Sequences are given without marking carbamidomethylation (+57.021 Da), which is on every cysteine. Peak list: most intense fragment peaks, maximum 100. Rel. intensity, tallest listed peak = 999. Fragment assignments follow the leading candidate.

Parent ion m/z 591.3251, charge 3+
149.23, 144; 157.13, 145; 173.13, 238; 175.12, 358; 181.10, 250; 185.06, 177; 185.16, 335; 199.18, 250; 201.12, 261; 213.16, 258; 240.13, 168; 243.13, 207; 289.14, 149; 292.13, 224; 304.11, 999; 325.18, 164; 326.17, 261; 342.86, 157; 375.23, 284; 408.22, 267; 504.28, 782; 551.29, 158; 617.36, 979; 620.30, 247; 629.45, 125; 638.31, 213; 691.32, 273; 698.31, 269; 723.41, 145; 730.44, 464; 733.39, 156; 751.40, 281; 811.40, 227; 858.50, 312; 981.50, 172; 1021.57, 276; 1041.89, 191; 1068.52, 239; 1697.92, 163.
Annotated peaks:
175.12,y1 +R
375.23,y3 +IS
504.28,y4 +E
617.36,y5 +I
730.44,y6 +L
858.50,y7 +Q
1021.57,y8 +Y
326.17,b3 +PLD
551.29,b5 +PQ
638.31,b6 +S
751.40,b7 +I
620.30,b6-H2O
733.39,b7-H2O
723.41,a7
173.13,internal SI-CO
201.12,internal SI
243.13,internal IE
292.13,internal YQ
What it could be:
1. PLDPQSIYQLIEISR (near certain)
Modifications: none | Formula: C80H130N20O25 | Calculated mass: 1770.9516 Da | Mass error: +1.1 ppm | Explained intensity: 53% | Backbone bonds with an ion: 10 of 14 | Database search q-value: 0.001 | Protein: Secretogranin-2 (SCG2, P20616) | Measured neutral mass: 1770.953 Da | Order not fixed by the main ion series: P1-D3, P4-Q5, I13-S14

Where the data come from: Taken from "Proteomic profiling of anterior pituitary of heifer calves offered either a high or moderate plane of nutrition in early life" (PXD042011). The sample analysed here came from Bos taurus. Conditions of this sample: material: anterior pituitary; time: 21 weeks of age. The proteins underwent trypsin digestion. These are HCD spectra acquired on Q Exactive HF.